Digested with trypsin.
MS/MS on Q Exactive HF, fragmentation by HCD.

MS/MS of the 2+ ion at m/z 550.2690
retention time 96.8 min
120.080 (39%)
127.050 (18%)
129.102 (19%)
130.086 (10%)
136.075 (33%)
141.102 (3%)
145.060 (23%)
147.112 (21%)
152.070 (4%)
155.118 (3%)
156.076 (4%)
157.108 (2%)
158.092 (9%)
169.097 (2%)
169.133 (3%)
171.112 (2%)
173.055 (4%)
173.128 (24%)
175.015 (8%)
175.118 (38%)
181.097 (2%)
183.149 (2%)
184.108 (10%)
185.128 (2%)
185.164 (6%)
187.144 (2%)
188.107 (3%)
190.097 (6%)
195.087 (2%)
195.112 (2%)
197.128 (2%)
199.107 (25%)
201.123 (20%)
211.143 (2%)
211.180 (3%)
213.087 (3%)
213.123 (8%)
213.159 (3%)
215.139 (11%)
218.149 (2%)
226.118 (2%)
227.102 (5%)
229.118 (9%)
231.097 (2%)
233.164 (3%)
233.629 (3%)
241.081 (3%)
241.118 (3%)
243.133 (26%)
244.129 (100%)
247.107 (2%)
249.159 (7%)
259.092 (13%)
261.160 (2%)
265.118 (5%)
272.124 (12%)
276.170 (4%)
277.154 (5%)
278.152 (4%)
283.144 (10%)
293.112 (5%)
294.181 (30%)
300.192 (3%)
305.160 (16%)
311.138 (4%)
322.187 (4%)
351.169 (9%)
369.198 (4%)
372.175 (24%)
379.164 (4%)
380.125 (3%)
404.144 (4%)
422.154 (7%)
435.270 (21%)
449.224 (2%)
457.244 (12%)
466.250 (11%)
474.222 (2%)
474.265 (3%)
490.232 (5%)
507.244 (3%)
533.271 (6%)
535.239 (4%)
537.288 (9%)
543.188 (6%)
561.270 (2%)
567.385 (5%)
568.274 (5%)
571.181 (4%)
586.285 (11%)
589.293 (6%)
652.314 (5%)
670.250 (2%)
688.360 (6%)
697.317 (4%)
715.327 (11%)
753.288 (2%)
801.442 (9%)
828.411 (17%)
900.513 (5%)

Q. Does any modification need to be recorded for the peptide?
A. Yes, it bears carbamidomethylation on the N-terminus.

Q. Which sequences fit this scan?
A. [+57.0215]-DVIEEYFK
Estimated confidence: very likely

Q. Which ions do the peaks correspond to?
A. [(120.080, "F immonium"), (129.102, "y1-H2O"), (130.086, "y1-NH3"), (136.075, "Y immonium"), (145.060, "a1"), (147.112, "y1"), (173.055, "b1"), (244.129, "a2"), (272.124, "b2"), (276.170, "y2-H2O"), (277.154, "y2-NH3"), (294.181, "y2"), (372.175, "int. IEE"), (404.144, "int. EEY-H2O"), (422.154, "int. EEY"), (457.244, "y3"), (535.239, "int. IEEY"), (568.274, "y4-H2O"), (586.285, "y4"), (697.317, "y5-H2O"), (715.327, "y5"), (828.411, "y6")]

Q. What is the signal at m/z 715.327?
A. It is y5 at m/z 715.327: the last 5 residues (EEYFK), charge 1+.